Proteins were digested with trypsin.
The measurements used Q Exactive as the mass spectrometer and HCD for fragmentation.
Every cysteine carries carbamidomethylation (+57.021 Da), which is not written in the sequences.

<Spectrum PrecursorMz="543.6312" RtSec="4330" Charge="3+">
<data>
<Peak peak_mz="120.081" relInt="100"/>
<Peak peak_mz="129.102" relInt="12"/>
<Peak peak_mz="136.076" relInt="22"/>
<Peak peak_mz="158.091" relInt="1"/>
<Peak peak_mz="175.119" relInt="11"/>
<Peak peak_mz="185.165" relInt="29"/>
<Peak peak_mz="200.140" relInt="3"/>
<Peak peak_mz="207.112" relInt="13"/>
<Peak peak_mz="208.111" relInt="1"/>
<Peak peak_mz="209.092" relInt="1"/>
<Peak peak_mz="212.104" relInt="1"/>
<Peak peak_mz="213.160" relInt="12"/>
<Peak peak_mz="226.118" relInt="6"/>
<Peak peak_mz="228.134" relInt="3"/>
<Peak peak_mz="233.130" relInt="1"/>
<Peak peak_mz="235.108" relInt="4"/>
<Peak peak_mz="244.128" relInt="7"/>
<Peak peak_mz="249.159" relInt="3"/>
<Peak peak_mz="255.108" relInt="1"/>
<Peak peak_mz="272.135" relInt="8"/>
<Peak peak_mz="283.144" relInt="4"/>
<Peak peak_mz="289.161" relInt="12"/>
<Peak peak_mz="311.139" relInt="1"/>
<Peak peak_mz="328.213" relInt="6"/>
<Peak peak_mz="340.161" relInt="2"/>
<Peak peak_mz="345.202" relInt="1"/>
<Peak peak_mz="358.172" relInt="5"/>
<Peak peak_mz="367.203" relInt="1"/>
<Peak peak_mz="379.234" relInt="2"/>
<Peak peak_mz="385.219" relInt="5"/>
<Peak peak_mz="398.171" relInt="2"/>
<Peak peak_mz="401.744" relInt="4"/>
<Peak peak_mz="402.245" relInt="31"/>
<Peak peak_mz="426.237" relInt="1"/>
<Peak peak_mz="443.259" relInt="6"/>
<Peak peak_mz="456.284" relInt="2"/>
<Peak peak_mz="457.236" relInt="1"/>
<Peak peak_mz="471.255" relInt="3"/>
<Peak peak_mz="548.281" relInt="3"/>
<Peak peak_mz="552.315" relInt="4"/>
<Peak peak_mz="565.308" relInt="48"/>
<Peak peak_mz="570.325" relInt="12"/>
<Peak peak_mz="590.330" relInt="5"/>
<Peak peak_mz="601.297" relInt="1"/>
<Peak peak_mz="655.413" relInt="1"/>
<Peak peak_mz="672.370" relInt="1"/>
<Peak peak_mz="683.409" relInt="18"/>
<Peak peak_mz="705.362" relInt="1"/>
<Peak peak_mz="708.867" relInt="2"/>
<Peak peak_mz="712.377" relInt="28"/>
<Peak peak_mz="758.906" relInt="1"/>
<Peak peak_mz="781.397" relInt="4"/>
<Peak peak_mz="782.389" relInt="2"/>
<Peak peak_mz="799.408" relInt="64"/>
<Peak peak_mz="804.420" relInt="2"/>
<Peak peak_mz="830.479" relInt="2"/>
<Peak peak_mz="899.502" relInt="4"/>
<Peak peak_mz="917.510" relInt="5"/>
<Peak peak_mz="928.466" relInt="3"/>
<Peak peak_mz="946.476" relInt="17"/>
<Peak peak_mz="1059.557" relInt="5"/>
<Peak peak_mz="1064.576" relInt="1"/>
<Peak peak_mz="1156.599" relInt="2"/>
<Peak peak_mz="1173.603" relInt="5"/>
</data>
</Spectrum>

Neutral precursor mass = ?
Result 1627.872 Da; calc: (m/z − 1.00728) × 3.

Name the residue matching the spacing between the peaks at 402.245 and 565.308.
The gap amounts to 163.063; the matching residue is tyrosine (Y) at residue mass 163.063.

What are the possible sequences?
LVDKNIFSFYLNR
ID confidence: 99%
Close rivals: nothing close

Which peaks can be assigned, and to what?
Imm-F = 120.08 | y6 = 799.41 | y4 = 565.31 | y3 = 402.25 | a2 = 185.17 | y5 = 712.38 | Imm-Y = 136.08 | b6 = 683.41 | y7 = 946.48 | internal-FS-CO = 207.11 | b5 = 570.33 | b2 = 213.16 | y2 = 289.16 | y1 = 175.12 | y2-NH3 = 272.14 | internal-DK = 244.13 | y9 = 1173.60 | y8 = 1059.56 | internal-DKN = 358.17 | y3-NH3 = 385.22 | b8 = 917.51 | internal-FY-CO = 283.14 | y6-H2O = 781.40 | b5-H2O = 552.32 | internal-FS = 235.11 | b8-H2O = 899.50 | internal-NI = 228.13 | internal-DKNI = 471.26 | y7-H2O = 928.47 | y4-NH3 = 548.28 | internal-NI-CO = 200.14 | y6-NH3 = 782.39 | b7 = 830.48 | y11^2 = 708.87 | b4 = 456.28 | internal-SFY = 398.17 | b9 = 1064.58 | a6 = 655.41 | y1-NH3 = 158.09 | internal-FY = 311.14